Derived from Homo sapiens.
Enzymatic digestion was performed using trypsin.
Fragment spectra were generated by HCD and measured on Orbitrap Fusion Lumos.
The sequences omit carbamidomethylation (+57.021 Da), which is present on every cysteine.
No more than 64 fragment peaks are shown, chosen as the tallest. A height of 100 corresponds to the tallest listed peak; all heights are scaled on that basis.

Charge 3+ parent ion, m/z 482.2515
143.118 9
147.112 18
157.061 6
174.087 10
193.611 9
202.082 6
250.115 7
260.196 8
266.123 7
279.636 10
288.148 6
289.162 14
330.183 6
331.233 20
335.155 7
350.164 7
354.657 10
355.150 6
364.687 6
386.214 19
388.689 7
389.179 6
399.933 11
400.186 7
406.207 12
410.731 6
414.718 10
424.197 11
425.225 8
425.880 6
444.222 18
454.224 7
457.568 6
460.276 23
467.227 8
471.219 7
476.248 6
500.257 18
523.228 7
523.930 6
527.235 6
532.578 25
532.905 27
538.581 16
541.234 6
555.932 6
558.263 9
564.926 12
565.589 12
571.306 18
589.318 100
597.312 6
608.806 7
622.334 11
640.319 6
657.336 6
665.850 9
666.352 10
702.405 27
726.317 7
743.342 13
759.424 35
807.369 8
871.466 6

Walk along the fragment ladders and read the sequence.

The precursor, m/z 482.2515 with charge state 3+, has neutral mass 1443.733 Da.

y series read C-terminus first; origin at water plus a proton (19.018):
y1 147.112: +128.094 = K
y2 260.196: +113.084 = L/I
y3 331.233: +71.037 = A
y4 460.276: +129.043 = E
y5 589.318: +129.042 = E
y6 702.405: +113.087 = L/I
y7 759.424: +57.019 = G
Beyond the last y ion, up to the whole peptide (MH+): 685.32 = an unread stretch

b ladder from the N-terminus, baseline proton = 1.007:
b2 202.082: +201.075 = a gap (could be N + S, in either order)
b 444.222: +242.140 = a gap (could be E + L/I, or K + N, in either order)
b 558.263: +114.041 = N
b 743.342: +185.079 = a gap (could be A + N, or G + Q, in either order)

Joining the ladders at b 558.263 and y 759.424: 128.06 = Q

Sequence with mass gaps: <201.075><242.140>NQGLEEALK. Any L could be I.

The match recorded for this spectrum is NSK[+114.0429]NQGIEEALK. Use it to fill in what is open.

201.075 = NS (calculated 201.075)
242.140 = K[+114.0429] (calculated 242.138)
Peptide mass: 1443.732 Da (calculated).

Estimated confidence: 99%
Matched peaks:
y1: 147.112
a2: 174.087
b2: 202.082
y2: 260.196
b4^2: 279.636
y3: 331.233
b3: 444.222
y4: 460.276
precursor-18^3: 476.248
b4-17: 541.234
b4: 558.263
y5-18: 571.306
y5: 589.318
y10^2: 622.334
y11-17^2: 657.336
y11^2: 665.850
y11^2+i: 666.352
y6: 702.405
b6-17: 726.317
b6: 743.342
y7: 759.424